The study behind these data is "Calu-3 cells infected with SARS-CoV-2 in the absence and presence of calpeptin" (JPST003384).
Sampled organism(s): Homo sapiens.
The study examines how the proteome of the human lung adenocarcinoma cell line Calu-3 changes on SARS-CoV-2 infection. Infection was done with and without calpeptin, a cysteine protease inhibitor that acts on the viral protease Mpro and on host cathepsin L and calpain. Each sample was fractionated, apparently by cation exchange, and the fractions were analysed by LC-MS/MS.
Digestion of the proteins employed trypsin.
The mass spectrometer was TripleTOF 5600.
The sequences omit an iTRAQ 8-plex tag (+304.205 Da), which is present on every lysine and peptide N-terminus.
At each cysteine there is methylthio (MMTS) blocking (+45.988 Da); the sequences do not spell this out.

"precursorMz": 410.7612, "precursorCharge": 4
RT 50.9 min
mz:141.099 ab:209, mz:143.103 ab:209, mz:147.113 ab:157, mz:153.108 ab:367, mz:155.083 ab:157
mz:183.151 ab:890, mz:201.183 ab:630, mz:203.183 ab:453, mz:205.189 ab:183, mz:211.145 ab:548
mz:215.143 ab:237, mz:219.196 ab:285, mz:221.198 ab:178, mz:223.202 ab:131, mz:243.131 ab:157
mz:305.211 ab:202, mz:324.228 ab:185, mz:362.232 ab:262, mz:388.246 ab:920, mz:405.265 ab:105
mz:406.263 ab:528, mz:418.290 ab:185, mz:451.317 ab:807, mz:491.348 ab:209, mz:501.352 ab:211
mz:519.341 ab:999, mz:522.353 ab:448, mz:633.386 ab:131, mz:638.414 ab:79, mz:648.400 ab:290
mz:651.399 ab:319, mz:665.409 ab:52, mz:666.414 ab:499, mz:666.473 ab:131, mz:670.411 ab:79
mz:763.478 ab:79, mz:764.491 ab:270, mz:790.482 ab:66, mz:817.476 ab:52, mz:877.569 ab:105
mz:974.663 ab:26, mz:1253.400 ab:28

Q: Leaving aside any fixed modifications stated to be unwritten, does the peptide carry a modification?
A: No reportable modification.

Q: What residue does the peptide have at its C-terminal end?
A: Lysine, K.

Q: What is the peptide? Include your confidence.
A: TLFPLIEAK [99%]

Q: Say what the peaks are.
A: y1+ = 451.317; y2+ = 522.353; y3+ = 651.399; y4+ = 764.491; y5+ = 877.569; b1+ = 406.263; b2+ = 519.341; b3+ = 666.414; b4+ = 763.478; y3-H2O+ = 633.386; b3-H2O+ = 648.400; a2+ = 491.348; a3+ = 638.414; internal-PLI = 324.228; whole tag = 305.211